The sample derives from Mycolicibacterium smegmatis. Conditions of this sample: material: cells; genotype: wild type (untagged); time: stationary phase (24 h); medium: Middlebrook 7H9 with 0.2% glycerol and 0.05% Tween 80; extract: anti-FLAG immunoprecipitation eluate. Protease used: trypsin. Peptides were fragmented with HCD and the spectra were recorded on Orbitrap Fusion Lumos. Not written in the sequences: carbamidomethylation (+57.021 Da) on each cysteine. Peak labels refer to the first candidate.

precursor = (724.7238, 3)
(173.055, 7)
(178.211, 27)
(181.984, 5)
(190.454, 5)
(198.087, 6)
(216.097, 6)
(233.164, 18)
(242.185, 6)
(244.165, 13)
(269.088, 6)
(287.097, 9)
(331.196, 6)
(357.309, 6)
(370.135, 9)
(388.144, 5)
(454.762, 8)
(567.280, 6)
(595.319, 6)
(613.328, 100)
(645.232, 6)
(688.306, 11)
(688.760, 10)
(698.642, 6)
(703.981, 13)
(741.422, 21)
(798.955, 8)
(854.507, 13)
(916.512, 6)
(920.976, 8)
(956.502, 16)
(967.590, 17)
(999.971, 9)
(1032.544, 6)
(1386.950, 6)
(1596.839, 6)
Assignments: 916.512 y(9)+, 798.955 y(15)++, 920.976 y(17)++ +DE, 956.502 y(18)++ +A, 741.422 y(14)-H2O++, 233.164 a(2)+
Rank 1: FLADEPIELLDGEGSAVIKR (low)